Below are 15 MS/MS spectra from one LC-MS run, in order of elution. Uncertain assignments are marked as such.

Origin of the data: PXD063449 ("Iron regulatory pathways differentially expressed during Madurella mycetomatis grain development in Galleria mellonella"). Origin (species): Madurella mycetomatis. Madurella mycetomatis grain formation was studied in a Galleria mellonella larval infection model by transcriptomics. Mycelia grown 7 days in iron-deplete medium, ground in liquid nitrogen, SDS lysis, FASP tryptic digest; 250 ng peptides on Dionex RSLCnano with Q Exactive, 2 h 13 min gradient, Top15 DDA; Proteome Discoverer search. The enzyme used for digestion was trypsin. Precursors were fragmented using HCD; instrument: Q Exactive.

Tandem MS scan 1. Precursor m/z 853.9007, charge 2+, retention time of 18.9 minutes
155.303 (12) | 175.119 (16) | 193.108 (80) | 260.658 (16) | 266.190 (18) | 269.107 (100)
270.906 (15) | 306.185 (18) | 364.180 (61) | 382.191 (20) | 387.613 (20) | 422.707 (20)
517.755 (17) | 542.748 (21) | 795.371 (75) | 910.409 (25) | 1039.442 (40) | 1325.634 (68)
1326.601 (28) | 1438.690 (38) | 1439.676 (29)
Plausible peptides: {"HMITGKEDASNNYAR": 0.90}
Annotated peaks:
175.12 → y1
269.11 → b2
364.18 → b3-H2O
382.19 → b3
795.37 → y7
910.41 → y8
1039.44 → y9
1438.69 → y13

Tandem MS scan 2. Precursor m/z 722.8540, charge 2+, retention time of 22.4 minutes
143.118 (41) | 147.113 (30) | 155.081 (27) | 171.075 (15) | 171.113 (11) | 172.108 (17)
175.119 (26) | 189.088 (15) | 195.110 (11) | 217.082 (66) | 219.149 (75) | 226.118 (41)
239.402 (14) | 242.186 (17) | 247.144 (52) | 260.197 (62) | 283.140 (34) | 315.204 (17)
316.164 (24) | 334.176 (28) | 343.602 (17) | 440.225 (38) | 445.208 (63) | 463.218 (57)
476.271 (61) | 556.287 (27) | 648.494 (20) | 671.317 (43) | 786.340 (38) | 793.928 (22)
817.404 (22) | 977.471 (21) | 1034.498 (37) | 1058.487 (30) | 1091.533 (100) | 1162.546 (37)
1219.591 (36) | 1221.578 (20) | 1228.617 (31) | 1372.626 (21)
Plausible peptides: {"AGPGAGGGAAFSSPGQR": 0.75, "something unlisted": 0.25}
Annotated peaks:
175.12 → y1
226.12 → b3
283.14 → b4
440.23 → y4-NH3
977.47 → y10
1034.50 → y11
1091.53 → y12
1162.55 → y13
1219.59 → y14

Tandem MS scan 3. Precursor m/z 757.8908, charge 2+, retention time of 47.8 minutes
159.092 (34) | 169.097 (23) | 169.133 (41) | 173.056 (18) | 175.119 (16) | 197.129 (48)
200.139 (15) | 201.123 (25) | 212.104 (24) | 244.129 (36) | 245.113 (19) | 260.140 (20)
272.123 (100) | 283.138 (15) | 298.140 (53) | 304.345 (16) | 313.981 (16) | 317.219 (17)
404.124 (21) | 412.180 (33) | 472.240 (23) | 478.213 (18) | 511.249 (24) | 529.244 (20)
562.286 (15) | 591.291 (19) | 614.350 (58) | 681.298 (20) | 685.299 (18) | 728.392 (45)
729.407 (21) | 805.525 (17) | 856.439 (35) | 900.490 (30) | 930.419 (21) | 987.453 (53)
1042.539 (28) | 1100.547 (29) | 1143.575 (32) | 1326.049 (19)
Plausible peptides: {"DGVVTWQNPAEVAK isolated at M+1": 0.99}
Annotated peaks:
159.09 → Imm-W
173.06 → b2
200.14 → y2-H2O
201.12 → y2-NH3
244.13 → a3
272.12 → b3
283.14 → int(NPA)
298.14 → int(PAE)
317.22 → y3
412.18 → int(NPAE)
472.24 → b5
614.35 → y6
728.39 → y7
1042.54 → y9
1143.58 → y10

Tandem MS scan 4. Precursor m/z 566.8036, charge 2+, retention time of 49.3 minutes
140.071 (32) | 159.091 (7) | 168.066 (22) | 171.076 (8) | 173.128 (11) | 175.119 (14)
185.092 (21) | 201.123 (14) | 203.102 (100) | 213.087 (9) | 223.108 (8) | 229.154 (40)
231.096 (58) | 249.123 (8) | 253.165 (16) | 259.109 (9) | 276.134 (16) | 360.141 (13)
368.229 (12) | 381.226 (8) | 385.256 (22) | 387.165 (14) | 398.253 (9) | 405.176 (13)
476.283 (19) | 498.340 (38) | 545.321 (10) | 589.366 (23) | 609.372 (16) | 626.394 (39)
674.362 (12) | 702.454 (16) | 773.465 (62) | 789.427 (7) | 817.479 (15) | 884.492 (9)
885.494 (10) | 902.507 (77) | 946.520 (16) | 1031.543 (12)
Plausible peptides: {"TEEFQLRPL": 0.99}
Annotated peaks:
203.10 → a2
213.09 → b2-H2O
229.15 → y2
231.10 → b2
276.13 → int(FQ)
360.14 → b3
368.23 → y3-NH3
385.26 → y3
387.17 → int(EFQ-H2O)
398.25 → int(QLR)
405.18 → int(EFQ)
498.34 → y4
545.32 → int(FQLR)
609.37 → y5-NH3
626.39 → y5
773.47 → y6
884.49 → y7-H2O
885.49 → y7-NH3
902.51 → y7
1031.54 → y8

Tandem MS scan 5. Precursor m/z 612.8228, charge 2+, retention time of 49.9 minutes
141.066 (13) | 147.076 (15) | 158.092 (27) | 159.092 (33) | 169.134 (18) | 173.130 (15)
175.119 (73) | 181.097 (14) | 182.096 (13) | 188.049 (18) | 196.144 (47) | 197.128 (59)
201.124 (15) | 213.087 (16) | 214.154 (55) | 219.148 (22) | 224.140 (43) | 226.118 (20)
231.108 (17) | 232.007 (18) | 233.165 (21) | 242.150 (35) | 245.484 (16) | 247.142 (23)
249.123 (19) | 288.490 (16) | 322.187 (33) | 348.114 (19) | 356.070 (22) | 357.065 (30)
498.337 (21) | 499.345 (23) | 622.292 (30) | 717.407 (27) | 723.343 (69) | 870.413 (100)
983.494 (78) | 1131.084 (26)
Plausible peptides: {"QLIFTGNEFR": 0.99}
Annotated peaks:
158.09 → y1-NH3
175.12 → y1
214.15 → a2
224.14 → b2-H2O
242.15 → b2
249.12 → int(FT)
322.19 → y2
622.29 → y5
723.34 → y6
870.41 → y7
983.49 → y8

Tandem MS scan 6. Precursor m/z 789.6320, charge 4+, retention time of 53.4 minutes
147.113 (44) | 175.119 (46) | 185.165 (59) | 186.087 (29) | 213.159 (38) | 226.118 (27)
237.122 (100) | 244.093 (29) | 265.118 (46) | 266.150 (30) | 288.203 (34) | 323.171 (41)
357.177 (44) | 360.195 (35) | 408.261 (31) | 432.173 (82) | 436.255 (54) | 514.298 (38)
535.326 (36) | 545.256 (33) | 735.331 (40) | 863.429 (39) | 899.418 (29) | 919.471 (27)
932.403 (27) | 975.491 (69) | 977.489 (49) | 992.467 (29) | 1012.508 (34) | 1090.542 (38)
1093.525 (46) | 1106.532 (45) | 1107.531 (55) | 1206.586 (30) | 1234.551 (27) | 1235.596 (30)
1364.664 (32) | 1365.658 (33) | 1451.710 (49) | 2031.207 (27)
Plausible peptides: {"TYTAGTPPAGLVEGGAQMSGTITEKGEAEMAK isolated at M+2": 0.85, "something unlisted": 0.15}
Annotated peaks:
147.11 → y1
186.09 → int(GGA)
226.12 → int(PAG)
237.12 → a2
244.09 → int(EGG)
265.12 → b2
266.15 → int(PPA)
323.17 → int(PPAG)
436.26 → int(PPAGL)
535.33 → int(PPAGLV)
735.33 → y7
863.43 → y8
899.42 → b10-H2O
992.47 → y9
1012.51 → b11-H2O
1093.53 → y10
1206.59 → y11
1364.66 → y13
1365.66 → y13 isotope
1451.71 → y14

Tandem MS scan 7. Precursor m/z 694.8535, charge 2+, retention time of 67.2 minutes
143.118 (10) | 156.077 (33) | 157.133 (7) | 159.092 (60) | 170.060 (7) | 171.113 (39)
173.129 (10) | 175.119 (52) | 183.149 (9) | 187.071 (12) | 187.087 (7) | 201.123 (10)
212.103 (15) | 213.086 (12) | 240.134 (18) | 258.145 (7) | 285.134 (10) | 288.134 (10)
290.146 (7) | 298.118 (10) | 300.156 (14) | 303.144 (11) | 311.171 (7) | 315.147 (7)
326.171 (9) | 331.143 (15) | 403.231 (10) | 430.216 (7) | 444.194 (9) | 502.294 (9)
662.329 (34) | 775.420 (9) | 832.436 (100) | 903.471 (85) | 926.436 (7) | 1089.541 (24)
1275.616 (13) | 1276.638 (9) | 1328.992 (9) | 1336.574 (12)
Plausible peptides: {"LGEWAGLC[+57.0215]VLDR": 0.99}
Annotated peaks:
143.12 → a2
159.09 → Imm-W
171.11 → b2
175.12 → y1
187.07 → int(GE)
290.15 → y2
300.16 → b3
315.15 → int(WAG)
331.14 → int(GLC[+57.0215])
403.23 → y3
502.29 → y4
662.33 → y5
775.42 → y6
832.44 → y7
903.47 → y8
1275.62 → y11

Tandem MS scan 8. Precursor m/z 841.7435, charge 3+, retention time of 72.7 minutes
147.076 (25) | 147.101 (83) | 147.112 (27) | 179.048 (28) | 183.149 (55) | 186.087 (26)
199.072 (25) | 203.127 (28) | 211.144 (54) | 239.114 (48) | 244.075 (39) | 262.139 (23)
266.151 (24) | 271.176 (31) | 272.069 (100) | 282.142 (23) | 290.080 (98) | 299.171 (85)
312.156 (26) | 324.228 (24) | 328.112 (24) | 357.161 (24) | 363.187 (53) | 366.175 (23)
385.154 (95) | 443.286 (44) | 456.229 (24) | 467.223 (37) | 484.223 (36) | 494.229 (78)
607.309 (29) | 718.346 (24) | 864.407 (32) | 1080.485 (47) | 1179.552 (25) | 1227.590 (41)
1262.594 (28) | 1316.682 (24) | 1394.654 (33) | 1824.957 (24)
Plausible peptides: {"EC[+57.0215]LVYLTHLDVVDTEQIMTDK isolated at M+1": 0.90}
Annotated peaks:
147.11 → y1
239.11 → int(TH)
262.14 → y2
272.07 → b2-H2O
290.08 → b2
363.19 → y3
366.18 → int(HLD)
385.15 → b3-H2O
467.22 → int(THLD)
484.22 → b4-H2O
494.23 → y4
607.31 → y5
718.35 → y6-NH3
864.41 → y7
1080.49 → y9
1179.55 → y10

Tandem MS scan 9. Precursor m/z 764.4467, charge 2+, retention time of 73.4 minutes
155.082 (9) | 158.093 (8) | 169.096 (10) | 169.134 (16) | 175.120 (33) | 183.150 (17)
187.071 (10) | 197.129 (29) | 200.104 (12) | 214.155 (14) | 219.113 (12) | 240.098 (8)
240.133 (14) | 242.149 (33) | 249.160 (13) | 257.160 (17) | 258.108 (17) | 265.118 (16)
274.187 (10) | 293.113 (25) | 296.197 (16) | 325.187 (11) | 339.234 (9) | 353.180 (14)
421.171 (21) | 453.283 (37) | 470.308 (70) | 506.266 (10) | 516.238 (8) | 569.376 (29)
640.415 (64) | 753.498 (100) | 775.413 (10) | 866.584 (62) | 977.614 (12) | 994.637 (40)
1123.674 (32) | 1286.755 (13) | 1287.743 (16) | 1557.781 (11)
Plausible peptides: {"AGIYEQLLAVPVVR": 0.99}
Annotated peaks:
158.09 → y1-NH3
169.13 → int(VP-CO)
175.12 → y1
197.13 → int(VP)
214.16 → a3
240.10 → int(EQ-H2O)
242.15 → b3
257.16 → y2-NH3
258.11 → int(EQ)
265.12 → int(YE-CO)
274.19 → y2
293.11 → int(YE)
296.20 → int(VPV)
421.17 → int(YEQ)
453.28 → y4-NH3
470.31 → y4
516.24 → b5-H2O
569.38 → y5
640.42 → y6
753.50 → y7
866.58 → y8
977.61 → y9-NH3
994.64 → y9
1123.67 → y10
1286.76 → y11

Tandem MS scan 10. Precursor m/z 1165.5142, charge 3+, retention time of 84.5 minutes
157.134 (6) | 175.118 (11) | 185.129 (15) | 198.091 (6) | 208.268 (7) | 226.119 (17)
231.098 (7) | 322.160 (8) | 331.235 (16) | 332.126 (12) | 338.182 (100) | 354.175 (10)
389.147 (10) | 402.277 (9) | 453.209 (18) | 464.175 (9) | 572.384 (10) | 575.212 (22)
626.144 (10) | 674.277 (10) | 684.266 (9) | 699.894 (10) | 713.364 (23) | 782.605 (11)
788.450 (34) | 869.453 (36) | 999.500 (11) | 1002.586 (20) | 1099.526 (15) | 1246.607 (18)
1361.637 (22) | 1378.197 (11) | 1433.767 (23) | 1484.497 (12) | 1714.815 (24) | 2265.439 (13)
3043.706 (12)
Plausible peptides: {"EGYGADVLYEPNN[+0.9840]GNDAPQQDFTEGVFIDYR": 0.65, "EGYGADVLYEPNNGN[+0.9840]DAPQQDFTEGVFIDYR": 0.10, "EGYGADVLYEPN[+0.9840]NGNDAPQQDFTEGVFIDYR": 0.10}
Annotated peaks for the first candidate:
175.12 → y1
226.12 → int(PQ)
231.10 → int(TE)
332.13 → b3-H2O
338.18 → y2
354.18 → int(PQQ)
389.15 → b4-H2O
453.21 → y3
575.21 → b6-H2O
674.28 → b7-H2O
713.36 → y5
869.45 → y7
1099.53 → y9
1246.61 → y10
1361.64 → y11
1714.82 → y14

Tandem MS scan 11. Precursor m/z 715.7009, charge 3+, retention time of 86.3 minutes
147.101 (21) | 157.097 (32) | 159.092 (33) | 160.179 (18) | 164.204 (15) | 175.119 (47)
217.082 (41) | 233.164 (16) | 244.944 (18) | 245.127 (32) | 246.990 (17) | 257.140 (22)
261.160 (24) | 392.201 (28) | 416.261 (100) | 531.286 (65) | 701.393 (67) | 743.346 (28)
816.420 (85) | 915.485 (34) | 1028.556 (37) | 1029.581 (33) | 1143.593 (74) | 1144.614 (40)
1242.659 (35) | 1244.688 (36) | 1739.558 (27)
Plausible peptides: {"GVDTPFFHVDLVDAVDAAVR isolated at M+2": 0.99}
Annotated peaks:
157.10 → b2
175.12 → y1
217.08 → int(DT)
245.13 → int(PF)
257.14 → y5-H2O++
416.26 → y4
531.29 → y5
701.39 → y7
743.35 → int(PFFHVD)
816.42 → y8
915.49 → y9
1028.56 → y10
1143.59 → y11
1242.66 → y12

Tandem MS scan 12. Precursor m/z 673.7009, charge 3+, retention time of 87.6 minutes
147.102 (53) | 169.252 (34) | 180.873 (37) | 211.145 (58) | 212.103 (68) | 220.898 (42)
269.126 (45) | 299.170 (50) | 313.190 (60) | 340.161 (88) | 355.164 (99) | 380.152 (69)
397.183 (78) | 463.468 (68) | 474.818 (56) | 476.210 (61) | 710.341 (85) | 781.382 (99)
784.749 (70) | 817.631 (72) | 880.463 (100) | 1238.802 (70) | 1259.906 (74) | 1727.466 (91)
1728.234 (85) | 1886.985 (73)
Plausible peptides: {"NPEQLQAVIGQLGPNQILS": 0.60, "something unlisted": 0.40}
Annotated peaks:
212.10 → b2
710.34 → b6
781.38 → b7
880.46 → b8

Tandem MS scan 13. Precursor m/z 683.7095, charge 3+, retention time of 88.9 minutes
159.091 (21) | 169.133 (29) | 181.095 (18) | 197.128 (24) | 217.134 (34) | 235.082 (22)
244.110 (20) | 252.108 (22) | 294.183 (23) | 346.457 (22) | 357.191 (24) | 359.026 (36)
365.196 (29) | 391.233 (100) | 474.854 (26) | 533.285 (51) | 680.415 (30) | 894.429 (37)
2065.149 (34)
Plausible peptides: {"NHISVLDDPVVWGLLPFK": 0.90}
Annotated peaks:
159.09 → Imm-W
169.13 → int(PV-CO)
197.13 → int(PV)
235.08 → b2-NH3
252.11 → b2
294.18 → y2
357.19 → int(WGL)
365.20 → b3
391.23 → y3
533.29 → b5-H2O
894.43 → b8

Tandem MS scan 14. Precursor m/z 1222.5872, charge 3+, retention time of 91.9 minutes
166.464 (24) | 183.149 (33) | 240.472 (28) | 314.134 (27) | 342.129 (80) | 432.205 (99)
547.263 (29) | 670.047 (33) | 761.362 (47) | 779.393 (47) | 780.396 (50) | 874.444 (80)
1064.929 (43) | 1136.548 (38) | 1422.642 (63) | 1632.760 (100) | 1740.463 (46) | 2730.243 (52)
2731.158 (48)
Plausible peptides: {"FFHFSLPTTSPSEVPEDLPLGGGDFDLSELPC[+57.0215]R isolated at M+2": 0.60, "something unlisted": 0.40}
Annotated peaks:
314.13 → int(PSE)
342.13 → int(PED)
432.21 → b3
761.36 → y6
779.39 → b6
780.40 → b14-H2O++
874.44 → y7
1136.55 → y9
1422.64 → y13
1632.76 → y15

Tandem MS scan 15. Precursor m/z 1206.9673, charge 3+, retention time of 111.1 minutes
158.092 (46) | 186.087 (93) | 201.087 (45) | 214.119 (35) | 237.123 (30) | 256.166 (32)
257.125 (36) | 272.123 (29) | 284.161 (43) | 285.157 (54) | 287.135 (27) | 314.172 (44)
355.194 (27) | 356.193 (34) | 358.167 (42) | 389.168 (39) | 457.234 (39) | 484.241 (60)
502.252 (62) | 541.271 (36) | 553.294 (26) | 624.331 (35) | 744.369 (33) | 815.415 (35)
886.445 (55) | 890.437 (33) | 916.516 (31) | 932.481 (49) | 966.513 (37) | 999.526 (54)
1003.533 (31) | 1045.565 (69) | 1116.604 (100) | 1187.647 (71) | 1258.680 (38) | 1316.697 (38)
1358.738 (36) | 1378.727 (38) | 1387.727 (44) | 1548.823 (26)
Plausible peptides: {"LSTAEIEAALIEHPAIAEAAVVGVVDELTGQAVNAF": 0.60, "something unlisted": 0.40}
Annotated peaks:
237.12 → y2
256.17 → int(AAL)
257.13 → int(GQA)
272.12 → int(EAA)
284.16 → b3-H2O
285.16 → int(AVN)
287.14 → int(TGQ)
314.17 → int(AEI)
355.19 → b4-H2O
356.19 → int(GQAV)
389.17 → int(STAE)
484.24 → b5-H2O
502.25 → b5
553.29 → int(PAIAEA)
744.37 → b7
815.42 → b8
886.45 → b9
999.53 → b10
1358.74 → y27-NH3++
1378.73 → b13